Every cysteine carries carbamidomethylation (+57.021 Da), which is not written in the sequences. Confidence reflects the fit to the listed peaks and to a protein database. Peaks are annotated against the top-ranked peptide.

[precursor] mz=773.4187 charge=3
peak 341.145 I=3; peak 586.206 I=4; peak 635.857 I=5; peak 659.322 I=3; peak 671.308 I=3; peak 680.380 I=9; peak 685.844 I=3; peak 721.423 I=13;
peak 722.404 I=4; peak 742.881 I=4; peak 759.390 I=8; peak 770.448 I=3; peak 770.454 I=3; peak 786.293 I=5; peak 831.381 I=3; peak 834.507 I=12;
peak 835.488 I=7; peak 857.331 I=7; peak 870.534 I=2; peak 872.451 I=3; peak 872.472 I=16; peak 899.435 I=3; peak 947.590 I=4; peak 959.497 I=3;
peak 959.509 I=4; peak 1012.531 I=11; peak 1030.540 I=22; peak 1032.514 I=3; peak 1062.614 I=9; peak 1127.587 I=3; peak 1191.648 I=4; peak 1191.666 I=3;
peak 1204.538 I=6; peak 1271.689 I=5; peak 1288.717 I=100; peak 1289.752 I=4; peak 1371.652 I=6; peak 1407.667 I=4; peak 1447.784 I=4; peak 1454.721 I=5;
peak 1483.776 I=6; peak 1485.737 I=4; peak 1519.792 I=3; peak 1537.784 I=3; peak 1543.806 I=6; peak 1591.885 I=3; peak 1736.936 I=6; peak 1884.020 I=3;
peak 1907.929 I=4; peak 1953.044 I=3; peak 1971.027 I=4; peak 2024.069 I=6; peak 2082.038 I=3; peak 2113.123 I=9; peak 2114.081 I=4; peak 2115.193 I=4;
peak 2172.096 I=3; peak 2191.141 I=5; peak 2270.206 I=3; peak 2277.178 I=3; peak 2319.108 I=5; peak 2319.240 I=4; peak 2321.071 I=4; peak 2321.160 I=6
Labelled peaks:
721.423,y(6)
834.507,y(7) +I
947.590,y(8) +I
1062.614,y(9) +D
1191.666,y(10) +Q[Deamidated]
1288.717,y(11) +P
680.380,y(12) 2+ +A
759.390,b(7)
872.472,b(8) +I
959.509,b(9) +S
1030.540,b(10) +A
1127.587,b(11) +P
1371.652,b(13) +Q[Deamidated]D
742.881,b(14) 2+ +I
1271.689,y(11)-NH3
635.857,y(11)-H2O 2+
1012.531,b(10)-H2O
Assignment: SDTEKVVISAPQ[Deamidated]DIINYVVVK [strong]
Mods: deamidation on Q12; Matched intensity: 55%; Backbone bonds with an ion: 9 of 20; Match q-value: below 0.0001; Precursor neutral mass: 2317.234 Da; Order taken from the database: S1-V7, N16-K21

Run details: The biological source of the sample is Chryseobacterium nematophagum. Recorded for this sample: material: culture supernatant (secreted proteins); genotype: wild type; time: overnight culture; extract: TCA precipitation. Proteins were digested with trypsin. Instrument used: timsTOF HT.